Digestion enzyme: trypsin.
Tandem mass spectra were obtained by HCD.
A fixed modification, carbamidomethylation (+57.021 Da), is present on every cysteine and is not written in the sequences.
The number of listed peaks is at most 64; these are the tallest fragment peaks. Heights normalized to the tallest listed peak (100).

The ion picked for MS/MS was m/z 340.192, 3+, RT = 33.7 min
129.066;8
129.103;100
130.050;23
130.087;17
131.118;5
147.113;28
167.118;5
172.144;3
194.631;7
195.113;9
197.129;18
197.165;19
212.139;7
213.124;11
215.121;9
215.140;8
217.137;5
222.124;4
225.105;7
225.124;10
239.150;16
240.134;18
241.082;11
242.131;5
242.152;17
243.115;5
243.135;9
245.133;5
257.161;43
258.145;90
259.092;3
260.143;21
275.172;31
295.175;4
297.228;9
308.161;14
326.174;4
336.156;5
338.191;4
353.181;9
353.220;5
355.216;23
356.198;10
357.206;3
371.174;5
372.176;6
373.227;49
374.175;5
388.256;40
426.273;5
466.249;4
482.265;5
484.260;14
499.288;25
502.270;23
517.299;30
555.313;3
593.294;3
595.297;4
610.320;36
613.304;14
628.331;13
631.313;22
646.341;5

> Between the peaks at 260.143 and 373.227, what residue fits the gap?
Gap: 113.084 | Match: leucine or isoleucine (L/I) | Residue mass: 113.084

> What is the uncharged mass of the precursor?
The calculation (m/z − 1.00728) × 3 returns 1017.554 Da.

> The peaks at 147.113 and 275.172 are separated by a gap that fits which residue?
A residue mass of 128.059, that of glutamine (Q), matches the observed gap of 128.059.

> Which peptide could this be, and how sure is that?
KMLEEIQK, 99%

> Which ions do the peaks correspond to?
129.103: y1-H2O, 258.145: y2-NH3, 373.227: b3, 257.161: y2-H2O, 388.256: y3, 275.172: y2, 517.299: y4, 147.113: y1, 499.288: y4-H2O, 355.216: b3-H2O, 502.270: b4, 631.313: b5, 260.143: b2, 130.087: y1-NH3, 242.152: internal IQ, 484.260: b4-H2O, 613.304: b5-H2O, 628.331: y5-H2O, 241.082: internal EE-H2O, 225.124: internal LE-H2O, 356.198: b3-NH3, 243.135: internal LE, 215.140: internal LE-CO, 194.631: y3²⁺, 372.176: internal LEE, 245.133: internal ML, 217.137: internal ML-CO, 374.175: internal MLE, 646.341: y5, 243.115: b2-NH3, 242.131: b2-H2O, 259.092: internal EE

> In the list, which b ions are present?
b2, b3, b4 and b5.